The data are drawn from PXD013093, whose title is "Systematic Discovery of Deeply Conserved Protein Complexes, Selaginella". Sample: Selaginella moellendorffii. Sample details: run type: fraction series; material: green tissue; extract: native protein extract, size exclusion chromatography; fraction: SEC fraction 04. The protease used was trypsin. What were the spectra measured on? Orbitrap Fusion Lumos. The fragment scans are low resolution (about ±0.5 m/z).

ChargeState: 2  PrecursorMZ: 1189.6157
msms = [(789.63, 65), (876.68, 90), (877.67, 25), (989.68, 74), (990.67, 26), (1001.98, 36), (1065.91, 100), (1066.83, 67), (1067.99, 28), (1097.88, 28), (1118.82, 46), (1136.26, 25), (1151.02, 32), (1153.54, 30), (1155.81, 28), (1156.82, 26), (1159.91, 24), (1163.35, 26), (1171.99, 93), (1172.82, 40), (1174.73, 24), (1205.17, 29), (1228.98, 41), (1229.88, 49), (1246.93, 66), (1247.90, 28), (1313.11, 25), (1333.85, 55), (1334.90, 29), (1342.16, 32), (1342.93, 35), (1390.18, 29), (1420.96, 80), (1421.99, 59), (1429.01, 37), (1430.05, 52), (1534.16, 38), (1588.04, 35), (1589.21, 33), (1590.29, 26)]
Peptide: IVSVFAEVLSSGAELSNEQTAAR
How sure: good, 90%
Mods: none
Theoretical neutral mass: 2377.2125 Da
Precursor error: +1.8 ppm
Cleavages seen: 8 of 22
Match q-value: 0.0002
Annotated peaks:
789.63	y7
876.68	y8
877.67	y8 13C
989.68	y9
990.67	y9 13C
1118.82	y10
1246.93	y12
1247.90	y12 13C
1333.85	y13
1334.90	y13 13C
1420.96	y14
1421.99	y14 13C
1534.16	y15